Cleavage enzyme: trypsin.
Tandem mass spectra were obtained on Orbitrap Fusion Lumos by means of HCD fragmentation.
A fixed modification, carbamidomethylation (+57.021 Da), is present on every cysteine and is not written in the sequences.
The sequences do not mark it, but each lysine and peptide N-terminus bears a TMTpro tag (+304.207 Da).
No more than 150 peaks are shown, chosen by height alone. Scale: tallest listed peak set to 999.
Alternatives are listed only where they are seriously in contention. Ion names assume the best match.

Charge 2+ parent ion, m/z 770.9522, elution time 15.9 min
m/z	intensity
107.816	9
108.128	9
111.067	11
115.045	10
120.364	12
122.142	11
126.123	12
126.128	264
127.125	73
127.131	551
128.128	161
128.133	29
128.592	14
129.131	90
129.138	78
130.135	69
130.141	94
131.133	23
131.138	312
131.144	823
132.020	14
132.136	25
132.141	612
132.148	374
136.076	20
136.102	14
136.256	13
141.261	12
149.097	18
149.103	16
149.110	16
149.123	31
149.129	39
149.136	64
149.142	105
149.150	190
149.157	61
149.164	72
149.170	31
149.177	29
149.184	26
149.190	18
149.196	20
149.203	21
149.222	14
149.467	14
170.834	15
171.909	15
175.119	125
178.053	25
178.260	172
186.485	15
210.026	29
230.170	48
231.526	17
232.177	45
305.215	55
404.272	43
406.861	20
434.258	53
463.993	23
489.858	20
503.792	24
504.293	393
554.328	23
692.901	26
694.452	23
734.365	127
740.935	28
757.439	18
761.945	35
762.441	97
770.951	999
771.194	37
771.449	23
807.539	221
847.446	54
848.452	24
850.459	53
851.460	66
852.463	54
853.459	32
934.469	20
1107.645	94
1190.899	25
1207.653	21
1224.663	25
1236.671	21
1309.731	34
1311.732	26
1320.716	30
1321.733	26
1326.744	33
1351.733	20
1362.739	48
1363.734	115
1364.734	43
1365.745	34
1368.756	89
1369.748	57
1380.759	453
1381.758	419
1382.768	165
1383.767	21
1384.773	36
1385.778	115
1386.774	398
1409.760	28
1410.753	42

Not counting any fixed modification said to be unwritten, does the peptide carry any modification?
No, there is none to report.

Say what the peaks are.
175.119 = y1 +R, 694.452 = y3 +SK, 807.539 = y4 +I, 404.272 = y4²⁺, 1107.645 = y7 +GQD, 554.328 = y7²⁺, 434.258 = b1 +E, 734.365 = b4 +GQD, 847.446 = b5 +I, 761.945 = parent-H2O²⁺, 762.441 = parent-NH3²⁺, 770.951 = parent²⁺, 305.215 = tag ion, 126.123 = reporter, 126.128 = reporter, 127.125 = reporter, 127.131 = reporter, 128.128 = reporter, 128.133 = reporter, 129.131 = reporter, 129.138 = reporter, 130.135 = reporter, 130.141 = reporter, 131.133 = reporter, 131.138 = reporter, 131.144 = reporter, 132.136 = reporter, 132.141 = reporter, 132.148 = reporter, 771.449 = parent²⁺ isotope, 848.452 = b5 isotope

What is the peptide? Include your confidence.
EGQDISKR
Est. probability: 90%

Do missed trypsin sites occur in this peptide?
Cleavage was missed after K7, for a total of 1.

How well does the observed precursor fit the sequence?
Compared with the calculated m/z (770.9506), the error amounts to +2.1 ppm.